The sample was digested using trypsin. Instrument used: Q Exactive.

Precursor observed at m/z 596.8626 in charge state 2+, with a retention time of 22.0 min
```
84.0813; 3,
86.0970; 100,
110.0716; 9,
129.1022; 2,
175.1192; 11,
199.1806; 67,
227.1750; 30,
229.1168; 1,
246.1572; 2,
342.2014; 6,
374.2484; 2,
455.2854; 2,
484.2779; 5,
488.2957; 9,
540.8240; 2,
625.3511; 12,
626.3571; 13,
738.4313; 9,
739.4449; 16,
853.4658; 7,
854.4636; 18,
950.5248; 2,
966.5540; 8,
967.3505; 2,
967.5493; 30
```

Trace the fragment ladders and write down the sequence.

A neutral mass of 1191.711 Da follows from the precursor at m/z 596.8626 with charge 2+.

y series, C-terminal end first, starting from the mass of water plus a proton (19.018):
y1 175.1192: +156.1014 = R
y2 246.1572: +71.0380 = A
y3 374.2484: +128.0912 = K
y4 488.2957: +114.0473 = N
y5 625.3511: +137.0554 = H
y6 738.4313: +113.0802 = L/I
y7 853.4658: +115.0345 = D
y8 966.5540: +113.0882 = L/I
Remainder from the last y ion to MH+: 226.16 = perhaps L/I + L/I

b series | from N-terminus | start H+ (1.007):
b2 227.1750: +226.1677 = perhaps L/I + L/I
b4 455.2854: +228.1104 = a gap, perhaps D + L/I, or E + V, or M + P

Sequence with mass gaps: (226.1677 Da)LDLHNKAR. Read L as L or I.

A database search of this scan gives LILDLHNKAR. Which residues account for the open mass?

LI weighs 226.168, for the gap of 226.1677.
Calculated mass 1191.709 Da; observed 1191.711 Da.

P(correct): 99%
Assigned peaks:
175.12 → y(1)
246.16 → y(2)
374.25 → y(3)
488.30 → y(4)
625.35 → y(5)
738.43 → y(6)
853.47 → y(7)
966.55 → y(8)
227.18 → b(2)
455.29 → b(4)
199.18 → a(2)
229.12 → internal-LD
342.20 → internal-ILD
84.08 → imm. K-NH3
86.10 → imm. L/I
110.07 → imm. H